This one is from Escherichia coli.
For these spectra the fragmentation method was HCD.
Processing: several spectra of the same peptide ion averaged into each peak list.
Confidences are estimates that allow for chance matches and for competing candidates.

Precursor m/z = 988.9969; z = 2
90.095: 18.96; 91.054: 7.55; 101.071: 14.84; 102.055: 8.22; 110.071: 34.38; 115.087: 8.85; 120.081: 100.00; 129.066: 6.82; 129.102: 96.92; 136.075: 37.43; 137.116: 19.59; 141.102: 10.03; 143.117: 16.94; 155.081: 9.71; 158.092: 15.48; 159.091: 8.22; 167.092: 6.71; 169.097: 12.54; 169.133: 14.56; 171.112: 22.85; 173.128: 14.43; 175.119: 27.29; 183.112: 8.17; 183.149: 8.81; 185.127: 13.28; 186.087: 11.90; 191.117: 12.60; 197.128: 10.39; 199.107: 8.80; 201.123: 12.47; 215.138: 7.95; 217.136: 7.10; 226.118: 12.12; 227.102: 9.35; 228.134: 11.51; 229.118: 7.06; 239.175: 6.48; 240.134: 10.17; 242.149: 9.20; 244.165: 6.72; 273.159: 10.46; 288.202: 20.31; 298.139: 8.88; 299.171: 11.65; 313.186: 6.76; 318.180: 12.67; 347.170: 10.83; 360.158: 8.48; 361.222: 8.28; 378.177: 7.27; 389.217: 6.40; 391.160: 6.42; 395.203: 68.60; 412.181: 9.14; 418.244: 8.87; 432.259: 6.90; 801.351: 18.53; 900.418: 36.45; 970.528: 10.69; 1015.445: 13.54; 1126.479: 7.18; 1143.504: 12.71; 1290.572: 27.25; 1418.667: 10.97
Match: VAFAGLKFQDVGSFDYGR
ID confidence: 99%
Modified residues: none
Formula: C92H133N23O26
Calculated mass: 1975.9792 Da
Protein: Outer membrane porin C (ompC, P06996)
Species: Escherichia coli
Annotated peaks:
  101.07 imm. Q
  120.08 imm. F
  129.07 internal AG
  136.08 imm. Y
  143.12 a2
  158.09 y1-17
  171.11 b2
  175.12 y1
  242.15 internal AGL
  318.18 b3
  347.17 internal AFAG
  361.22 a4
  378.18 y3-17
  389.22 b4
  391.16 internal FQD
  395.20 y3
  801.35 y7
  900.42 y8
  1015.45 y9
  1126.48 y10-17
  1143.50 y10
  1290.57 y11
  1418.67 y12